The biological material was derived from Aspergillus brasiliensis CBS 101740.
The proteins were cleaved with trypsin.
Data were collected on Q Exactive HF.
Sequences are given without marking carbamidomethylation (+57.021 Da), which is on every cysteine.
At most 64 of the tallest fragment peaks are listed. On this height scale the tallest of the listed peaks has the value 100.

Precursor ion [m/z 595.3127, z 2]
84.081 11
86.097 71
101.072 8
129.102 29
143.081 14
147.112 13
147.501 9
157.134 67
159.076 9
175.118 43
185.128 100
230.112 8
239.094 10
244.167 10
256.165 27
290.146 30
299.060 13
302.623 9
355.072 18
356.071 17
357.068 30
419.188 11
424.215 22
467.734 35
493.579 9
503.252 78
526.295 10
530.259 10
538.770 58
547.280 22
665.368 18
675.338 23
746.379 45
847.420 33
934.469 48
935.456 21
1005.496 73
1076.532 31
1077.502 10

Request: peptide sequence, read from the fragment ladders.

A neutral mass of 1188.611 Da follows from the precursor at m/z 595.3127 with charge 2+.

The y series is read from the C-terminus and starts from water plus a proton (19.018):
y1 175.118: +156.100 = R
y2 290.146: +115.028 = D
y3 419.188: +129.042 = E
y4 547.280: +128.092 = K
y5 675.338: +128.058 = Q
y6 746.379: +71.041 = A
y7 847.420: +101.041 = T
y8 934.469: +87.049 = S
y9 1005.496: +71.027 = A
y10 1076.532: +71.036 = A
Delta (MH+ - last y): 113.09 = L/I

The b series goes from the N-terminus, and its starting value is a proton (1.007):
b2 185.128: +184.121 = perhaps A + L/I (order unknown)
b3 256.165: +71.037 = A

The peptide comes out as IAASTAQKEDR, calculated mass 1188.610 Da. Caveat: nothing in these steps tells L from I.

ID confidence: high
Peak labels:
185.128 → b2
503.252 → y9^2+
1005.496 → y9
86.097 → immonium L/I
157.134 → a2
538.770 → y10^2+
934.469 → y8
746.379 → y6
175.118 → y1
467.734 → y8^2+
847.420 → y7
1076.532 → y10
290.146 → y2
256.165 → b3
675.338 → y5
547.280 → y4
424.215 → y7^2+
143.081 → int(AA)
84.081 → immonium K-17
419.188 → y3
530.259 → y4-17
159.076 → int(AS)
101.072 → immonium Q
230.112 → int(AAS)